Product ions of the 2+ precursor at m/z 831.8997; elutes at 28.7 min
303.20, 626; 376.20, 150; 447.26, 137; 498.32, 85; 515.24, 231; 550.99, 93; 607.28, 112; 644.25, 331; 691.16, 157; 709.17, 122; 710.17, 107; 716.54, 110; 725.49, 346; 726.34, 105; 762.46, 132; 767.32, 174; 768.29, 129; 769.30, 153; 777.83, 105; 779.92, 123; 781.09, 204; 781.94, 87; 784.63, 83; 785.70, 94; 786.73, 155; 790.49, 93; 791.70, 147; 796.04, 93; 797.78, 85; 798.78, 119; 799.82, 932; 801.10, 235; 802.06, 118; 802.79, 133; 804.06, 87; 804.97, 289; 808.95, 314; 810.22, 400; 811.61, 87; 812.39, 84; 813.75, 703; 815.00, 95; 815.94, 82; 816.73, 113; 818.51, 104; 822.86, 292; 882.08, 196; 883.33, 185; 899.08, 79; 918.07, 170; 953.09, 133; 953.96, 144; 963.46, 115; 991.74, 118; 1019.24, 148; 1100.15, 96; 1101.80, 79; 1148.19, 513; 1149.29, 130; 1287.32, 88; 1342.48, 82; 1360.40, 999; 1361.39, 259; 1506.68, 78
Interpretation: (tmt)-TAC(cam)ENLTEPDQR
Match confidence: very high, 99%
PTMs: a TMT 6/10/11-plex tag on the N-terminus and carbamidomethylation on C3
Bonds covered: 7 of 11
Protein: DNA topoisomerase 3-alpha (TOP3A, Q13472)
Species: Homo sapiens
Neutral mass: 1661.785 Da
Fragment matches: 303.20 [y_2 or a_1], 515.24 [y_4], 550.99 [y_9 2+], 644.25 [y_5], 691.16 [b_4], 804.97 [b_5], 822.86 [precursor-H2O 2+], 918.07 [b_6], 1019.24 [b_7], 1148.19 [b_8], 1149.29 [b_8 iso1], 1342.48 [b_10-H2O], 1360.40 [b_10], 1361.39 [b_10 iso1]

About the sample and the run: Taxonomy: Homo sapiens. Experimental condition: run type: fraction series; material: hiPSC-derived pancreatic endocrine cells and adult pancreatic islets (mixed in TMT pool); extract: basic pH reversed-phase peptide fraction. Peptides were generated by digestion with trypsin. The measurements used Orbitrap Fusion as the mass spectrometer and CID for fragmentation. MS2 resolution: low (0.5 m/z tolerance).